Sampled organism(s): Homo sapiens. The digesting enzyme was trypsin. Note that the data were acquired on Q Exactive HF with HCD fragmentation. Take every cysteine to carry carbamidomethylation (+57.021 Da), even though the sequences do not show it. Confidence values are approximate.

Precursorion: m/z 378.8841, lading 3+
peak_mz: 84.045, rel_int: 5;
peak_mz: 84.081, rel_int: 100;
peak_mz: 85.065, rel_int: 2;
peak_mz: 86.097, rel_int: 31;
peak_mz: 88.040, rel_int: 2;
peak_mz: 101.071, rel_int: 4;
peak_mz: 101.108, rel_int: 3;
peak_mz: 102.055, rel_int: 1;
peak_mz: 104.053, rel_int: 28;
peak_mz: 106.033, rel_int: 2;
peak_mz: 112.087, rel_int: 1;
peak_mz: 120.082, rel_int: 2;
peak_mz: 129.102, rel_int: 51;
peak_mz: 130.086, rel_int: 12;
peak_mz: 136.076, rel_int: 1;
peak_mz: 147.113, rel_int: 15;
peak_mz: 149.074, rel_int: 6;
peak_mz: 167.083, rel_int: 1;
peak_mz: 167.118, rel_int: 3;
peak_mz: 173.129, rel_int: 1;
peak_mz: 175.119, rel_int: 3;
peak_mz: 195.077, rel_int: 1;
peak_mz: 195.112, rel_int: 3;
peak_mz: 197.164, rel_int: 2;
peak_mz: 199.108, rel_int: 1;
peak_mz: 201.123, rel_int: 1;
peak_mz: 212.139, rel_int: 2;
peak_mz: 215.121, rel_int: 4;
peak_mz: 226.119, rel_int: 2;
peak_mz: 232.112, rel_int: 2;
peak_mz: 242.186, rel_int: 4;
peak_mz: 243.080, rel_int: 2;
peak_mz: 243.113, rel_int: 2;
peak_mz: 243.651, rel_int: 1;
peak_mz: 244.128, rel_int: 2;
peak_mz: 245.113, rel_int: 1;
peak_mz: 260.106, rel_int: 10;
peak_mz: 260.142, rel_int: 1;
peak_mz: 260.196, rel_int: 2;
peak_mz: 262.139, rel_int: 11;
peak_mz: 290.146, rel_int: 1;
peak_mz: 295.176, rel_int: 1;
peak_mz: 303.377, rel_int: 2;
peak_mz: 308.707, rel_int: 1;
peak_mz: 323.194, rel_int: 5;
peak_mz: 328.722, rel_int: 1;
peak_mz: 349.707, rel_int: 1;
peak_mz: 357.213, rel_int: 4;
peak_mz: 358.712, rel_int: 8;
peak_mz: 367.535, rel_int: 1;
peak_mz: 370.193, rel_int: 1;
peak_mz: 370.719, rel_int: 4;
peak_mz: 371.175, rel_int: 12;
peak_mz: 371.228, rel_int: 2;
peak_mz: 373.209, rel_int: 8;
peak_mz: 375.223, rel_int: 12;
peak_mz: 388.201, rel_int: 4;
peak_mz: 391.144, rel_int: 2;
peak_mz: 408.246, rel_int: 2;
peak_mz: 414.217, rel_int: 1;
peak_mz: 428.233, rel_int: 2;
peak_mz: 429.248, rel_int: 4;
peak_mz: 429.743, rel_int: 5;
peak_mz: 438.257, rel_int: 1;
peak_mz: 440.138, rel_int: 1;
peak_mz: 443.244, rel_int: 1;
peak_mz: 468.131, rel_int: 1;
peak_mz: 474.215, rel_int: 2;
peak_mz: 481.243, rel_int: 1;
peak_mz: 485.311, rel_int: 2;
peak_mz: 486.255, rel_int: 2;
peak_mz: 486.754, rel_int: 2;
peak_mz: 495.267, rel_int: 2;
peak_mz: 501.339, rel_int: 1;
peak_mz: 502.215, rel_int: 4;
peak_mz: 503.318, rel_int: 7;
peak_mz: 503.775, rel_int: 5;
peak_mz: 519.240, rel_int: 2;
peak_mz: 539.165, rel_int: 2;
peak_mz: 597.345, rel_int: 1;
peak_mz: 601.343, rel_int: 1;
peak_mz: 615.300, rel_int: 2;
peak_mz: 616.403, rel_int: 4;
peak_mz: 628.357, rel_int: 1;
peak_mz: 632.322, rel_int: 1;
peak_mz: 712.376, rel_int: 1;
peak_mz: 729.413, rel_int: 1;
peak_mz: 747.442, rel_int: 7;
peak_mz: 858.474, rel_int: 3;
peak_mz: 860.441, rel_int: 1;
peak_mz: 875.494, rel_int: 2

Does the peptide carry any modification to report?
No, none.

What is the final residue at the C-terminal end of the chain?
K, lysine.

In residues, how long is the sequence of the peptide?
Residue count: 9.

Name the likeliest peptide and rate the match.
KMQMLKLDK
Probability: 99%
Other possibilities: none

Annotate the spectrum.
84.045 immonium Q-NH3, 84.081 immonium K-NH3, 86.097 immonium L/I, 88.040 immonium D, 101.071 immonium Q, 101.108 a1, 104.053 immonium M, 129.102 y1-H2O, 130.086 y1-NH3, 147.113 y1, 232.112 internal MQ-CO, 242.186 internal LK, 243.113 b2-NH3, 243.651 y4-NH3++, 244.128 y2-H2O, 245.113 y2-NH3, 260.106 internal MQ, 260.142 b2, 262.139 y2, 308.707 y5++, 357.213 y3-H2O, 370.193 b3-H2O, 371.175 b3-NH3, 373.209 precursor-NH3+++, 375.223 y3, 388.201 b3, 391.144 internal MQM, 429.248 y7-H2O++, 429.743 y7-NH3++, 438.257 y7++, 485.311 y4-H2O, 486.255 b8-NH3++, 486.754 b8-NH3++ M+1, 502.215 b4-NH3, 503.318 y4, 503.775 y8++, 519.240 b4, 615.300 b5-NH3, 616.403 y5, 632.322 b5, 747.442 y6, 858.474 y7-NH3, 875.494 y7

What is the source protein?
Tropomyosin beta chain (TPM2, P07951), residues 7 to 15 (other genes whose proteins hold it: 3).